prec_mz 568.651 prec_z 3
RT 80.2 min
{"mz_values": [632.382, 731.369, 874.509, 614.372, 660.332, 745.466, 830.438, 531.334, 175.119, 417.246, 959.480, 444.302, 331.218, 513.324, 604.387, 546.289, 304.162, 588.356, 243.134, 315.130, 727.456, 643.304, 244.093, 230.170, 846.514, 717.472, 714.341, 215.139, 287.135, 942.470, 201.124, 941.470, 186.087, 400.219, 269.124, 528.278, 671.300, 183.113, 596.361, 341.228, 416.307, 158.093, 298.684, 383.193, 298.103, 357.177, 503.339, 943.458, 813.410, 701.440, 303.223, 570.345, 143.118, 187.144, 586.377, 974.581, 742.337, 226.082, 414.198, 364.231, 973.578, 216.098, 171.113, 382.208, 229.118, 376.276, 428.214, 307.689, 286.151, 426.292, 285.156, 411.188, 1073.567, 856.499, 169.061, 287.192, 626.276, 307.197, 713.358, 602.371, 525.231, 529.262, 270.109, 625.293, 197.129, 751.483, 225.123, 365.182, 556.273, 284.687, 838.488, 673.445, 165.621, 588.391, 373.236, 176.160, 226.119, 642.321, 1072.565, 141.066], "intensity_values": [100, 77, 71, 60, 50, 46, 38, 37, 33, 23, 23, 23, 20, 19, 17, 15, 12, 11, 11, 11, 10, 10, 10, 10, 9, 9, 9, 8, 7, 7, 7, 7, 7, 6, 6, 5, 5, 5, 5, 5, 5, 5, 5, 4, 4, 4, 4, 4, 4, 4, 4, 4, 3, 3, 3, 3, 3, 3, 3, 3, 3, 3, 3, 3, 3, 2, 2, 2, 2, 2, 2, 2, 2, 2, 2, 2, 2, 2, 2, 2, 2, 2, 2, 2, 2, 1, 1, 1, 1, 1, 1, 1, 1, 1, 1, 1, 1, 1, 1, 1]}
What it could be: {"[TMT6plex]-TLSTLEVANELER": "99%"}
Elemental formula: C70[13C]4H127N18[15N]O26; Intensity explained: 89%; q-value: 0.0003; Protein: Adenosine deaminase (Adgf-D, Q9VFS1); Position in protein: 252-264; Order not shown by the fragments: none
Matched peaks: 175.119 -> y1; 304.162 -> y2; 417.246 -> y3; 546.289 -> y4; 660.332 -> y5; 731.369 -> y6; 830.438 -> y7; 959.480 -> y8; 1072.565 -> y9; 331.218 -> b1; 444.302 -> b2; 531.334 -> b3; 632.382 -> b4; 745.466 -> b5; 874.509 -> b6; 973.578 -> b7; 158.093 -> y1-NH3; 286.151 -> y2-H2O; 287.135 -> y2-NH3; 400.219 -> y3-NH3; 528.278 -> y4-H2O; 529.262 -> y4-NH3; 642.321 -> y5-H2O; 643.304 -> y5-NH3; 713.358 -> y6-H2O; 714.341 -> y6-NH3; 813.410 -> y7-NH3; 941.470 -> y8-H2O; 426.292 -> b2-H2O; 513.324 -> b3-H2O; 614.372 -> b4-H2O; 727.456 -> b5-H2O; 856.499 -> b6-H2O; 303.223 -> a1; 416.307 -> a2; 503.339 -> a3; 604.387 -> a4; 717.472 -> a5; 846.514 -> a6; 143.118 -> internal VA-CO; 171.113 -> internal VA; 183.113 -> internal LS-H2O; 186.087 -> internal AN; 187.144 -> internal TL-CO; 197.129 -> internal TL-H2O; 201.124 -> internal LS; 215.139 -> internal TL; 216.098 -> internal NE-CO; 225.123 -> internal LE-H2O; 226.082 -> internal NE-H2O; 229.118 -> internal EV; 243.134 -> internal LE; 244.093 -> internal NE; 285.156 -> internal VAN; 315.130 -> internal ANE; 357.177 -> internal NEL; 414.198 -> internal EVAN; 428.214 -> internal ANEL; 230.170 -> tag ion; 942.470 -> y8-H2O isotope; 974.581 -> b7 isotope

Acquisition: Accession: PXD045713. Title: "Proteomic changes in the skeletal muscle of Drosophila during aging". This sample is of Drosophila melanogaster origin. Sample details: run type: fraction series; strain: w1118; material: thorax (skeletal muscle), male; mixed conditions: age 1 week and 8 weeks; fraction: 13. The sample was digested using trypsin. Mass spectrometer: Orbitrap Fusion. Fragmentation method: HCD.